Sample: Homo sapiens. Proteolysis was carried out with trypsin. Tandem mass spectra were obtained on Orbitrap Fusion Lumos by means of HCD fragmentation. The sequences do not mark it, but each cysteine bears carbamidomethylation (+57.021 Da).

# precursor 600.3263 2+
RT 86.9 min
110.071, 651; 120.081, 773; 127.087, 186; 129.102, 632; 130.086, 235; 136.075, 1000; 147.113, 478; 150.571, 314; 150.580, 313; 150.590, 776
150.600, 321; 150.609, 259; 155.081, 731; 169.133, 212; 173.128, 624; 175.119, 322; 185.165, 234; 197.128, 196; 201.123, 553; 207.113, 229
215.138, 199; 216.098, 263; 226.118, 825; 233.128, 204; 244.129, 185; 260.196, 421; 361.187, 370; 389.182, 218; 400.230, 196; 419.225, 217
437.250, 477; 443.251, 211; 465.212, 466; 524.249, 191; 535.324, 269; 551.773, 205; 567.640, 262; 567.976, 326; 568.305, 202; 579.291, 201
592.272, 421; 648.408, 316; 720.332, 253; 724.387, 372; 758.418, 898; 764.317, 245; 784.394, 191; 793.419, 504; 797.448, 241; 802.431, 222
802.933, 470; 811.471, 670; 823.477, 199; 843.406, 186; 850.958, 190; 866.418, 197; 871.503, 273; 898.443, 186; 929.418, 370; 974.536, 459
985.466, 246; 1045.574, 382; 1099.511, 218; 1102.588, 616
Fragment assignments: 147.113 is y(1), 260.196 is y(2), 535.324 is y(4), 648.408 is y(5), 811.471 is y(6), 974.536 is y(7), 1045.574 is y(8), 1102.588 is y(9), 155.081 is b(2), 226.118 is b(3), 389.182 is b(4), 129.102 is y(1)-H2O, 130.086 is y(1)-NH3, 127.087 is a(2), 361.187 is a(4), 120.081 is imm F, 136.075 is imm Y
Proposed sequence: PGAYYIFQIK
P(correct): 99%
Alternative assignments: none
PTMs: none | Explained intensity: 37% | Cleavages seen: 8 of 9 | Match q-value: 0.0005 | Protein: Fibulin-5 (FBLN5, Q9UBX5) | Taxon: Homo sapiens | Precursor neutral mass: 1198.638 Da | Cleavage: one end was not made by the enzyme | Stretches of unproven order: F7-Q8